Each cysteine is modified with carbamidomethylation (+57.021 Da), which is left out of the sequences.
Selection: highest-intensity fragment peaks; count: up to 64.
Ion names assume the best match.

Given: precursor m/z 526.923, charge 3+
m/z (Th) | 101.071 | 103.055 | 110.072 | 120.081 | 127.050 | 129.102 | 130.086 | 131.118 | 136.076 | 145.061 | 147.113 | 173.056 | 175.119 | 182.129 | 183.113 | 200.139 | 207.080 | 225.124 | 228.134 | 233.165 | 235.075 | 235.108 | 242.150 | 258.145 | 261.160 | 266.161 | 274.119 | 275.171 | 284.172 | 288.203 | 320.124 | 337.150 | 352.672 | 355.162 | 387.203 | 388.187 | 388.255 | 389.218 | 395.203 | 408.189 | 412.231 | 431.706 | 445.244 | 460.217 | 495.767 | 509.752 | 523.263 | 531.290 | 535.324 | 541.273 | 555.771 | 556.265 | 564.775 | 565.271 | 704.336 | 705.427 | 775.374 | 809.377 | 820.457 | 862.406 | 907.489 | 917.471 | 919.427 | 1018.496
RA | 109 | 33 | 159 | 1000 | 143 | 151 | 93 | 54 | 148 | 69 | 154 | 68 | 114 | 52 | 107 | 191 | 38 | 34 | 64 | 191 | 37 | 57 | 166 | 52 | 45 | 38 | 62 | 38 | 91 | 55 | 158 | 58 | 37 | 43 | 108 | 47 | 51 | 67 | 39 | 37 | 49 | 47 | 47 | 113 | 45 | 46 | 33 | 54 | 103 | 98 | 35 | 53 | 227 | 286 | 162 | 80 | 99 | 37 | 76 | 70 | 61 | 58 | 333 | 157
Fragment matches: 147.113 -> y1; 284.172 -> y2; 412.231 -> y3; 541.273 -> y4; 704.336 -> y5; 352.672 -> y5^2; 775.374 -> y6; 388.187 -> y6^2; 862.406 -> y7; 431.706 -> y7^2; 919.427 -> y8; 460.217 -> y8^2; 1018.496 -> y9; 509.752 -> y9^2; 173.056 -> b2; 320.124 -> b3; 129.102 -> y1-H2O; 130.086 -> y1-NH3; 266.161 -> y2-H2O; 395.203 -> y3-NH3; 523.263 -> y4-H2O; 564.775 -> y10-H2O^2; 565.271 -> y10-NH3^2; 145.061 -> a2; 200.139 -> QV-CO internal; 228.134 -> QV internal; 233.165 -> FI-CO internal; 235.108 -> AY internal; 242.150 -> IQ internal; 261.160 -> FI internal; 389.218 -> FIQ internal; 101.071 -> imm(Q); 110.072 -> imm(H); 120.081 -> imm(F); 136.076 -> imm(Y)
ID: GDFIQVGSAYEQHK
Certainty: secure
Mods: none
Formula: C70H103N19O23
Monoisotopic mass: 1577.7474 Da
Intensity explained: 73%
Bond coverage: 11 of 13
From protein: Inositol 1,4,5-trisphosphate receptor-interacting protein-like 2 (ITPRIPL2, Q3MIP1)
Protein positions: 154-167
Taxon: Homo sapiens

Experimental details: Sample origin: Homo sapiens. Recorded for this sample: material: bladder tissue; method: LC-MS/MS, Q Exactive HF. Cleaved with trypsin. Ions fragmented via HCD.